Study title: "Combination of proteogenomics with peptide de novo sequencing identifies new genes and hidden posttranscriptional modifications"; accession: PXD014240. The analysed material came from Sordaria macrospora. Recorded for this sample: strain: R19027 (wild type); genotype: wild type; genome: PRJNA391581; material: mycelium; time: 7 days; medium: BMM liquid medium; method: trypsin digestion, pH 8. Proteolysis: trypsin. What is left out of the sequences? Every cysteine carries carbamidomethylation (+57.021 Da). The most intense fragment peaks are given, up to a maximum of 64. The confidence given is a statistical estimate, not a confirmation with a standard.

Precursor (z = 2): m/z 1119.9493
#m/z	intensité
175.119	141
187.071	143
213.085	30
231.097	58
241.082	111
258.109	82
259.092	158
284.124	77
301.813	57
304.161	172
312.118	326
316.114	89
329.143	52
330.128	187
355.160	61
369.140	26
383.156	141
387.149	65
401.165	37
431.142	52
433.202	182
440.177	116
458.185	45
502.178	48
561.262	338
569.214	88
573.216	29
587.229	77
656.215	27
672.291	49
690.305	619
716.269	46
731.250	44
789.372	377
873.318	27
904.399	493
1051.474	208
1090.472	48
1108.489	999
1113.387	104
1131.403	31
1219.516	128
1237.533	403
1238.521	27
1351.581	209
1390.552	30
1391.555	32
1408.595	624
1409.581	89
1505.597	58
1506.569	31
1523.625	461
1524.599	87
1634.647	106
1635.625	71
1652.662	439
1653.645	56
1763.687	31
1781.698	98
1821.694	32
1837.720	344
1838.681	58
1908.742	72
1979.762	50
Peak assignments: 175.119 [y_1 +R], 304.161 [y_2 +E], 433.202 [y_3 +E], 561.262 [y_4 +Q], 690.305 [y_5 +E], 789.372 [y_6 +V], 904.399 [y_7 +D], 1051.474 [y_8 +F], 1108.489 [y_9 +G], 1237.533 [y_10 +E], 1351.581 [y_11 +N], 1408.595 [y_12 +G], 1523.625 [y_13 +D], 1652.662 [y_14 +E], 1781.698 [y_15 +E], 259.092 [b_2 +EE], 330.128 [b_3 +A], 401.165 [b_4 +A], 458.185 [b_5 +G], 587.229 [b_6 +E], 716.269 [b_7 +E], 1131.403 [b_11], 672.291 [y_5-H2O], 1090.472 [y_9-H2O], 1219.516 [y_10-H2O], 1634.647 [y_14-H2O], 1635.625 [y_14-NH3], 1763.687 [y_15-H2O], 1821.694 [y_16-NH3], 241.082 [b_2-H2O], 312.118 [b_3-H2O], 383.156 [b_4-H2O], 440.177 [b_5-H2O], 569.214 [b_6-H2O], 1113.387 [b_11-H2O], 231.097 [a_2], 187.071 [internal GE], 258.109 [internal EQ], 316.114 [internal GEE], 329.143 [internal EAAG], 369.140 [internal EQE-H2O], 387.149 [internal EQE], 431.142 [internal GEED]
Peptide: EEAAGEEDGNEGFDVEQEER
Estimated confidence: very strong
Formula: C89H131N25O43
Calculated monoisotopic mass: 2237.8833 Da
Matched intensity: 86%
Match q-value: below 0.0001
Organism: Sordaria macrospora
Stretches of unproven order: none